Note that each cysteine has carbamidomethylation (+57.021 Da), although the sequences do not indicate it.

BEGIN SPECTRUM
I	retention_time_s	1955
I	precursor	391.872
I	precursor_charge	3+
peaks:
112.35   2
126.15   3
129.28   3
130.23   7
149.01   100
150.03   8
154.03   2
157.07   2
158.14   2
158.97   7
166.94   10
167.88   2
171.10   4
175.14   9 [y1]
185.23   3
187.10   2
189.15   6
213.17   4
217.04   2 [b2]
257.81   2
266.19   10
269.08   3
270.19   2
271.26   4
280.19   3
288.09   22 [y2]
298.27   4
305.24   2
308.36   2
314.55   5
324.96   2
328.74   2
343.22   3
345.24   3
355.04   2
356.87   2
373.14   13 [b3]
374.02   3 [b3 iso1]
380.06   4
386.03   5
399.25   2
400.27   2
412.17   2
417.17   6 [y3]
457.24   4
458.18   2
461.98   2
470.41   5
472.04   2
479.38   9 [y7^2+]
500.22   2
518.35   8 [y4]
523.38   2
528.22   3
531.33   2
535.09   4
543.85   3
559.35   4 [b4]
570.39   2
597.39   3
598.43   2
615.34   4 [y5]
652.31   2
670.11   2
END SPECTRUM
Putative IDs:
  SERWPTEIR [99%]
Share of listed intensity explained: 22%
Bonds covered: 7 of 8
Order not fixed by the main ion series: S1-E2

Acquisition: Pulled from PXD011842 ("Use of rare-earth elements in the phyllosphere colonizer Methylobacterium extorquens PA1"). This sample is of Methylorubrum extorquens PA1 origin. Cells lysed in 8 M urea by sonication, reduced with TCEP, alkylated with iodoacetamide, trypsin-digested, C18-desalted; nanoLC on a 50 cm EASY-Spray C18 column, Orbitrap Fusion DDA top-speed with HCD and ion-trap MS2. The sample: strain: PA1; material: bacterial cells. Enzyme: trypsin. The fragmentation method was HCD, and the measurements were made on Orbitrap Fusion. MS2 resolution: low (0.5 m/z tolerance).